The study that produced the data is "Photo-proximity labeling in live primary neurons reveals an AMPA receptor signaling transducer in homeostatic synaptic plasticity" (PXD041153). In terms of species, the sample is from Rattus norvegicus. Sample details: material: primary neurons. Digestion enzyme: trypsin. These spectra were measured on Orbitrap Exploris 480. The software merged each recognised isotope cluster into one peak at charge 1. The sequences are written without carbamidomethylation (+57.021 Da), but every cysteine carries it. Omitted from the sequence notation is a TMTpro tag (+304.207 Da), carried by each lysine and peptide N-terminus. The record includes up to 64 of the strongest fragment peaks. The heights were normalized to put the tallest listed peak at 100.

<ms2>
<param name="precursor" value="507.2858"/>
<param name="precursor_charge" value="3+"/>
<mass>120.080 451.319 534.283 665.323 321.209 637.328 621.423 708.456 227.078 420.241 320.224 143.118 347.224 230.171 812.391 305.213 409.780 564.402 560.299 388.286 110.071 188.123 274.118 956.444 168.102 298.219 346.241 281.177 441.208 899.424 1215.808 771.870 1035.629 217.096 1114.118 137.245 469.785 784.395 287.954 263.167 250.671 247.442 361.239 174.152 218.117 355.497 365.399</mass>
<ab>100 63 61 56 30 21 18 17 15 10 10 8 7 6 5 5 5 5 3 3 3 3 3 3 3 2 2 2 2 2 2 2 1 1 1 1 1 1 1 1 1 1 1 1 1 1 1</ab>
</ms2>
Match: DNMFSGLK - high, 99%
Modified residues: only the fixed ones | Monoisotopic mass: 1518.8361 Da | Explained intensity: 74% | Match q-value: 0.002 | Observed mass: 1518.836 Da
Interpreted peaks: 120.080 imm. F | 451.319 y1+ | 534.283 b2+ | 665.323 b3+ | 637.328 a3+ | 621.423 y3+ | 708.456 y4+ | 420.241 b1+ | 812.391 b4+ | 305.213 tag ion | 564.402 y2+ | 956.444 b6+ | 899.424 b5+ | 784.395 a4+